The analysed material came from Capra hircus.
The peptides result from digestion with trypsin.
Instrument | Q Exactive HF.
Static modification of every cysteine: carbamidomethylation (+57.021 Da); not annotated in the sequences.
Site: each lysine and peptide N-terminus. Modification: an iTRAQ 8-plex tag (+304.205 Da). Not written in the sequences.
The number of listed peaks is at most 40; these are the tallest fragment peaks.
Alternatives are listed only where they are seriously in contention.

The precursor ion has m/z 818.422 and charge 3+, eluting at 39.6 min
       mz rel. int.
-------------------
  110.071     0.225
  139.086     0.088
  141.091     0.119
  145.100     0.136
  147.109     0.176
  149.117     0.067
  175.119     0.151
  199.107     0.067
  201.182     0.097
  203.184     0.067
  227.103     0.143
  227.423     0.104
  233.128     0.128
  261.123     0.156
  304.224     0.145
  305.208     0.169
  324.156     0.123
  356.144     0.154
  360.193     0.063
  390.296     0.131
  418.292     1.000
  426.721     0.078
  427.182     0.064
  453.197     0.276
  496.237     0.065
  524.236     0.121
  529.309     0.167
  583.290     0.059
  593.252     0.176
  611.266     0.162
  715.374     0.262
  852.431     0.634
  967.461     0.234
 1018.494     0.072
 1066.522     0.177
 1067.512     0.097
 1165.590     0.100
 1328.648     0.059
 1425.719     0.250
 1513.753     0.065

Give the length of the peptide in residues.
20 amino acid residues.

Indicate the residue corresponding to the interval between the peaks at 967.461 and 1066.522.
Measured gap 99.061 versus residue mass 99.068: a match to valine (V).

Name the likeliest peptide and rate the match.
{"LPPEEASPYVVDHGESGPLR": 0.99}

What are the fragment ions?
175.119 = y(1) | 529.309 = y(5) | 715.374 = y(7) | 852.431 = y(8) | 426.721 = y(8)^2 | 967.461 = y(9) | 1066.522 = y(10) | 1165.590 = y(11) | 583.290 = y(11)^2 | 1328.648 = y(12) | 1425.719 = y(13) | 1018.494 = y(19)^2 | 418.292 = b(1) | 390.296 = a(1) | 199.107 = int PE-28 | 227.103 = int PE | 233.128 = int PY-28 | 261.123 = int PY | 324.156 = int PPE | 356.144 = int PEE | 360.193 = int PYV | 427.182 = int PEEA | 453.197 = int PPEE | 524.236 = int PPEEA | 611.266 = int PPEEAS | 110.071 = Imm-H